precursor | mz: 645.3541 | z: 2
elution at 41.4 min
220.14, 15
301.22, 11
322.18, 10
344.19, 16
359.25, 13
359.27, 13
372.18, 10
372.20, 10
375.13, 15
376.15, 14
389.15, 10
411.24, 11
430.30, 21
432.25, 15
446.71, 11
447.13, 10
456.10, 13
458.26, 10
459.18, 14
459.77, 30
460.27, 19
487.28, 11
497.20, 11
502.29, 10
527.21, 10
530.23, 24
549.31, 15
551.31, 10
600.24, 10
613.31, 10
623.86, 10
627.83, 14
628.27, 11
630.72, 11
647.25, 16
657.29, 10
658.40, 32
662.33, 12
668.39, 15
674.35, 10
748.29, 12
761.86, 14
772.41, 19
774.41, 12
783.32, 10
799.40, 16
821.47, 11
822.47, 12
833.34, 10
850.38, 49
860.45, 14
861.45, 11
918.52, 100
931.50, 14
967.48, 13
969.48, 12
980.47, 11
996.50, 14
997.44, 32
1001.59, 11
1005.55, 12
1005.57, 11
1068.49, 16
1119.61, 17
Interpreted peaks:
359.27 y3+
430.30 y4+
658.40 y6+
821.47 y7+
411.24 y7++
918.52 y8+
459.77 y8++
1005.57 y9+
1119.61 y10+
372.18 b4+
551.31 y10-H2O++
344.19 a4+
Interpretation: LGNSPYDIALVK, very strong, 99%
PTMs: none
Molecular formula: C59H96N14O18
Calculated monoisotopic mass: 1288.7027 Da
Backbone bonds with an ion: 7 of 11
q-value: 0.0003
Measured neutral mass: 1288.694 Da
Cleavage: one end was not made by the enzyme
Order taken from the database: L1-G2, D7-I8, L10-K12

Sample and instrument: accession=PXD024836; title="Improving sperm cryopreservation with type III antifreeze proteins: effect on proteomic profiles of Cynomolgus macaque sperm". Sample details: organism: Macaca fascicularis; material: sperm. Enzyme: trypsin. What were the spectra measured on? timsTOF Pro.